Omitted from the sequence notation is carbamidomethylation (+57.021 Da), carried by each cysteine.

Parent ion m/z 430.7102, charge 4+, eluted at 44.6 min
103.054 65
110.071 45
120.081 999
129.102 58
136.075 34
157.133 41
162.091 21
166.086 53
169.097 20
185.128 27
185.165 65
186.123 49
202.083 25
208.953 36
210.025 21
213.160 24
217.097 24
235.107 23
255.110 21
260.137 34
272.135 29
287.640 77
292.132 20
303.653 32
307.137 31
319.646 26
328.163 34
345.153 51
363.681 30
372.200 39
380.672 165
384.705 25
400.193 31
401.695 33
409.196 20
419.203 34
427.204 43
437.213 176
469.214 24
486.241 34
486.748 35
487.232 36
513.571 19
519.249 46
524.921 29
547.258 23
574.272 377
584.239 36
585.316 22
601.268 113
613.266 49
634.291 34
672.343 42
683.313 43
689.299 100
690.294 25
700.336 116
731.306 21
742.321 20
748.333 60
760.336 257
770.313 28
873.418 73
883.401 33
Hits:
1. FDRQSNVIADHRDF, probability 99%
Mods: none; Error: -0.5 ppm; Explained intensity: 70%; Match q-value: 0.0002; Organism: Homo sapiens; Observed mass: 1718.812 Da
Fragment annotation:
103.054 65 none
110.071 45 H immonium
120.081 999 F immonium
129.102 58 none
136.075 34 none
157.133 41 int(IA-CO)
162.091 21 none
166.086 53 y1
169.097 20 none
185.128 27 int(IA)
185.165 65 int(VI-CO)
186.123 49 none
202.083 25 int(SN)
208.953 36 none
210.025 21 none
213.160 24 int(VI)
217.097 24 none
235.107 23 a2
255.110 21 none
260.137 34 none
272.135 29 int(DR)
287.640 77 y4^2+
292.132 20 none
303.653 32 none
307.137 31 none
319.646 26 none
328.163 34 none
345.153 51 y5^2+
363.681 30 none
372.200 39 int(RQS)
380.672 165 y6^2+
384.705 25 none
400.193 31 int(DRQ)
401.695 33 none
409.196 20 int(DHR)
419.203 34 b3
427.204 43 none
437.213 176 y3
469.214 24 none
486.241 34 int(RQSN)
486.748 35 y8^2+
487.232 36 none
513.571 19 none
519.249 46 none
524.921 29 y13^3+
547.258 23 b4
574.272 377 y4
584.239 36 none
585.316 22 none
601.268 113 none
613.266 49 none
634.291 34 b5
672.343 42 none
683.313 43 none
689.299 100 y5
690.294 25 none
700.336 116 none
731.306 21 b6-NH3
742.321 20 y6-H2O
748.333 60 b6
760.336 257 y6
770.313 28 none
873.418 73 y7
883.401 33 none

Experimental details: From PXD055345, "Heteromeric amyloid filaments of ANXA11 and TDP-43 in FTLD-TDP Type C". The sample analysed here came from Homo sapiens. Conditions of this sample: material: prefrontal cortex, sarkosyl-insoluble filament extract; clinical group: FTLD-TDP type C; extract: sarkosyl-insoluble, chymotrypsin digest; fraction: 3. The digestion used chymotrypsin. Instrument: Q Exactive Plus; fragmentation: HCD.